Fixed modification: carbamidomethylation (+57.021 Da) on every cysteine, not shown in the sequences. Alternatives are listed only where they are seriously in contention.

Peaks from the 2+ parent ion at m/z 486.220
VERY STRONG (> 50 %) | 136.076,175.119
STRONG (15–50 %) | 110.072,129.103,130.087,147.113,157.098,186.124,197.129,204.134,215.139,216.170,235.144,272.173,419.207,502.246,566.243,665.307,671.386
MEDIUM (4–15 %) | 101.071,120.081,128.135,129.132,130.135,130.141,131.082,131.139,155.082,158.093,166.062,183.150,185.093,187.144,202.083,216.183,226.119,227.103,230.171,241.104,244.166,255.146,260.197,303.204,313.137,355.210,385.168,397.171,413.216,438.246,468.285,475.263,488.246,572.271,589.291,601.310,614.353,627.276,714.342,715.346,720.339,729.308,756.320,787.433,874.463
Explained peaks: 136.076 imm(Y), 158.093 y1-17, 175.119 y1, 215.139 a2, 255.146 y2-17, 272.173 y2, 355.210 y3-64, 419.207 y3, 502.246 y4-64, 566.243 y4, 665.307 y5-64, 729.308 y5
Candidate: ELYM[Oxidation]M[Oxidation]PR
Est. probability: 99%
Close rivals: none found
Mods: oxidation on M4 and oxidation on M5; Calculated mass: 970.4252 Da; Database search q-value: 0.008

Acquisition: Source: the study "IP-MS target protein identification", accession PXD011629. Conditions of this sample: material: SDS-PAGE gel band of immunoprecipitate; treatment: immunoprecipitation with monoclonal antibody; extract: antibody pull-down, in-gel digest. Protease used: trypsin. Tandem mass spectra were obtained by HCD.